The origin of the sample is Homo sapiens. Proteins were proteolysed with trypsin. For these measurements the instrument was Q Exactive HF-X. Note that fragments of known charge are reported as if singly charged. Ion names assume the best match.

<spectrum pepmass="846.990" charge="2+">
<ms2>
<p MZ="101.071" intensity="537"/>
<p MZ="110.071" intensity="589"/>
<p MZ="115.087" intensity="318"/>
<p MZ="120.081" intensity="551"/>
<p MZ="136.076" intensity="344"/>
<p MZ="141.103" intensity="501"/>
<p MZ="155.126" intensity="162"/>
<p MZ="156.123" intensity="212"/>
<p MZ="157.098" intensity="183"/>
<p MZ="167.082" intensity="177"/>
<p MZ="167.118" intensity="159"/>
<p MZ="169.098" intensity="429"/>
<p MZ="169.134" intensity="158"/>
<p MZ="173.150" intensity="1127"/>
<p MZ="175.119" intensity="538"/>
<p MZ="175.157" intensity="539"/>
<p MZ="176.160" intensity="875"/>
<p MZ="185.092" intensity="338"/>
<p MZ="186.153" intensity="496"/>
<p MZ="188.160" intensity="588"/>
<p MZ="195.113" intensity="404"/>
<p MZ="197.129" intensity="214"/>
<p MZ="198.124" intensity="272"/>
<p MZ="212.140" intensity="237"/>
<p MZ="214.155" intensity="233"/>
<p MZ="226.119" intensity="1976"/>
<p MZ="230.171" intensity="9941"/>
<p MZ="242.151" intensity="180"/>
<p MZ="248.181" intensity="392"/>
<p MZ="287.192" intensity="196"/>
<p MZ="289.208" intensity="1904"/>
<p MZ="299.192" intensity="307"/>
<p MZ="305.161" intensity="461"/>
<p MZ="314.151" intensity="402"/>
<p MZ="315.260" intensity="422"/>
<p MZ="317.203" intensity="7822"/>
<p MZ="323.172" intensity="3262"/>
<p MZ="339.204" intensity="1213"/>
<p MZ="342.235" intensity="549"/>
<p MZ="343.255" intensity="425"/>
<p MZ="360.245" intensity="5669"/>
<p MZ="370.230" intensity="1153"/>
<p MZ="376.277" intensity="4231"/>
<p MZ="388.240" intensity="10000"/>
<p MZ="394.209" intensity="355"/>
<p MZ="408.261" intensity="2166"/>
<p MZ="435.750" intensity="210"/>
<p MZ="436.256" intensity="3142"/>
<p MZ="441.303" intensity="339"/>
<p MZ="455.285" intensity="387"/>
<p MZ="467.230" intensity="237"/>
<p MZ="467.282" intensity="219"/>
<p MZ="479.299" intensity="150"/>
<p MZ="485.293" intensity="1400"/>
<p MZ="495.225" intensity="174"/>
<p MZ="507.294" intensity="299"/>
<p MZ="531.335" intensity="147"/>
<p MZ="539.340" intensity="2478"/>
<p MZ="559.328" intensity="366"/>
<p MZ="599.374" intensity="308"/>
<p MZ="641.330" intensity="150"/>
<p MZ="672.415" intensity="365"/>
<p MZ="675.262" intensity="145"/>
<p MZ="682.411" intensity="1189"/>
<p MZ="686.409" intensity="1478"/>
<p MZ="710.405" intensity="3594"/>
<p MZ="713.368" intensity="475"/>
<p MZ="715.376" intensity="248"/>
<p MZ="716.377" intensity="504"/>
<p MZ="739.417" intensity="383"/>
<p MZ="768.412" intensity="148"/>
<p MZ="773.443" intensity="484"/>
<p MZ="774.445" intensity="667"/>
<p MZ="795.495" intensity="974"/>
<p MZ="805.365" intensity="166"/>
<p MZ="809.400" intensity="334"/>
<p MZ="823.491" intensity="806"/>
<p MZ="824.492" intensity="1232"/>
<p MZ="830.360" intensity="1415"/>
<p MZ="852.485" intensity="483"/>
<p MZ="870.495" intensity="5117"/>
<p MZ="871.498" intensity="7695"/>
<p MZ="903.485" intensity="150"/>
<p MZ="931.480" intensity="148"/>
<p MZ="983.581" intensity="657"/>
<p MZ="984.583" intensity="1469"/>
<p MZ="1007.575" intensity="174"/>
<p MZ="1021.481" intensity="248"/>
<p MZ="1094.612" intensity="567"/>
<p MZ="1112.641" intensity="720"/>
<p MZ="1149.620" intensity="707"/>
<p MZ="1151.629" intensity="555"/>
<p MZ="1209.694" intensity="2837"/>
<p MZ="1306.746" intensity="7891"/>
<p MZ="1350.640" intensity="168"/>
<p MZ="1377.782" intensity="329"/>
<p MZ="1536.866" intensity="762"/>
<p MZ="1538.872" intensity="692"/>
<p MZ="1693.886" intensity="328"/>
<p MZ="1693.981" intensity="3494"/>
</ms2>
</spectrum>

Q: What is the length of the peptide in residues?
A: Residues: 11.

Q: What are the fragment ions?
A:
y1 376.277
y2 539.340
y3 686.409
y4 773.443
y5 870.495
y5 2+ 435.750
y6 983.581
b1 317.203
b2 388.240
b3 485.293
b5 710.405
b6 823.491
b8 1007.575
y5-H2O 852.485
y7-NH3 1094.612
b2-H2O 370.230
b3-H2O 467.282
a1 289.208
a2 360.245
a5 682.411
a6 795.495
int. AP-CO 141.103
int. PS-CO 157.098
int. PS-H2O 167.082
int. PP-CO 167.118
int. AP 169.098
int. PS 185.092
int. PP 195.113
int. PQ-CO 198.124
int. QL-CO 214.155
int. PQ 226.119
int. QL 242.151
int. PPQ 323.172
int. PQL 339.204
int. APPQ 394.209
int. PPQL 436.256
int. PSFY 495.225
imm Q 101.071
imm F 120.081
imm Y 136.076
cleaved tag 230.171

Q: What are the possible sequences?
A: [TMT6plex]-SAPPQLPSFYK[TMT6plex]
ID confidence: secure
Close rivals: none in contention

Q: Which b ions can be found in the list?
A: b1, b2, b3, b5, b6 and b8.